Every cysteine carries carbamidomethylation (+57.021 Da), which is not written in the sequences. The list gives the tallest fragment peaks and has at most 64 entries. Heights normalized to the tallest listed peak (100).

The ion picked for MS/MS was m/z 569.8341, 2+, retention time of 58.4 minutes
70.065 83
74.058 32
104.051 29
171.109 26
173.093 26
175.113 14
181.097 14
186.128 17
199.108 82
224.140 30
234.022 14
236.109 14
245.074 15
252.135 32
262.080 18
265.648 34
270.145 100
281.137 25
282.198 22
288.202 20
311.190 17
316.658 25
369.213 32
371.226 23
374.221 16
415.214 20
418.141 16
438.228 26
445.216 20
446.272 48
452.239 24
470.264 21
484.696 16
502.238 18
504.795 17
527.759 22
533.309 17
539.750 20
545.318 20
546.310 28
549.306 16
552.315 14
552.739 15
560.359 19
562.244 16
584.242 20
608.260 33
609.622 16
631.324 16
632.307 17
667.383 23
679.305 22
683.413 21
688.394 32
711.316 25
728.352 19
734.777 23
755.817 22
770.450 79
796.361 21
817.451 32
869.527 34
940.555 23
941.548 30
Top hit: PTAVSLPNALR, probability 0.99
Chemical formula: C50H87N15O15; Theoretical neutral mass: 1137.6506 Da; Precursor error: +2.7 ppm; Cleavages seen: 5 of 10; From protein: Ribose 1,5-bisphosphate isomerase (HFX_0963, I3R372); Residues: 66-76; Precursor neutral mass: 1137.654 Da
Matched peaks: 70.065: immonium P, 74.058: immonium T, 181.097: b2-H2O, 199.108: b2, 252.135: b3-H2O, 270.145: b3, 288.202: y2, 369.213: b4, 371.226: AVSL internal, 438.228: b5-H2O, 683.413: y6, 770.450: y7, 869.527: y8, 940.555: y9

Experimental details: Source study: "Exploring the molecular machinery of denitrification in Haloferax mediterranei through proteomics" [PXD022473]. Taxonomy: Haloferax mediterranei ATCC 33500. Conditions of this sample: strain: R-4 (ATCC 33500); material: membrane fraction (detergent micelles); genotype: wild type; treatment: anaerobic with 50 mM nitrate (denitrifying); time: 6 days anaerobic incubation; medium: 20% salt water with 0.5% yeast extract; extract: Triton X-100 solubilised membrane proteins; method: reversed-phase peptide LC, positive ESI QTOF, Auto MS/MS. Proteins were digested with trypsin. Fragmented by CID.